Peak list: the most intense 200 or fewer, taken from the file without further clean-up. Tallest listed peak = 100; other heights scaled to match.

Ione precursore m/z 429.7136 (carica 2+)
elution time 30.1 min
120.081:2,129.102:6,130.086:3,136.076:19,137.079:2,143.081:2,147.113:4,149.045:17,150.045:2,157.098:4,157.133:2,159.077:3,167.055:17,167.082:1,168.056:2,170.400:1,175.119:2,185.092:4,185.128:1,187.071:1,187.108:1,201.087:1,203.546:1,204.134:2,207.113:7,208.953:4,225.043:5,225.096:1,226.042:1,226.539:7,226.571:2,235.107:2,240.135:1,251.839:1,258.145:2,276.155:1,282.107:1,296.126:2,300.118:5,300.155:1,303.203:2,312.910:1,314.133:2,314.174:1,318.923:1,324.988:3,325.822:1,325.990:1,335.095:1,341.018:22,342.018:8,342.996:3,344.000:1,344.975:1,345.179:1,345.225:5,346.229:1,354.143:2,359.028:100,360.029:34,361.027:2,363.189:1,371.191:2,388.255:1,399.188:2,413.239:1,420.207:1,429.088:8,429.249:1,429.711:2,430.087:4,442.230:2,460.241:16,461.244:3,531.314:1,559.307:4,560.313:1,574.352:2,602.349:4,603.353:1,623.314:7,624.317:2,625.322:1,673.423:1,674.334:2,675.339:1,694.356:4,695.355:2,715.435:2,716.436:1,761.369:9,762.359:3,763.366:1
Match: PSDVPSEK
Certainty: 99%
Modifications: none | Chemical formula: C36H59N9O15 | Monoisotopic mass: 857.4131 Da | Error: -0.5 ppm | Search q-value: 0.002 | Termini: one end was not made by the enzyme | Order not fixed by the main ion series: none
Peak assignments: [(129.102, "y1-H2O"), (130.086, "y1-NH3"), (147.113, "y1"), (157.098, "a2"), (167.082, "b2-H2O"), (185.092, "b2"), (258.145, "y2-H2O"), (276.155, "y2"), (282.107, "b3-H2O"), (300.118, "b3"), (345.179, "y3-H2O"), (363.189, "y3"), (371.191, "a4"), (399.188, "b4"), (429.711, "parent^2+"), (442.230, "y4-H2O"), (460.241, "y4"), (461.244, "y4 13C"), (559.307, "y5"), (560.313, "y5 13C"), (674.334, "y6"), (675.339, "y6 13C"), (761.369, "y7")]

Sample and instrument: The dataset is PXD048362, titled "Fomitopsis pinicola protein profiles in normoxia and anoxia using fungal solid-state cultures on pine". Taxonomy: Fomitopsis pinicola. Proteins were digested with trypsin. Instrument used: Orbitrap Exploris 480.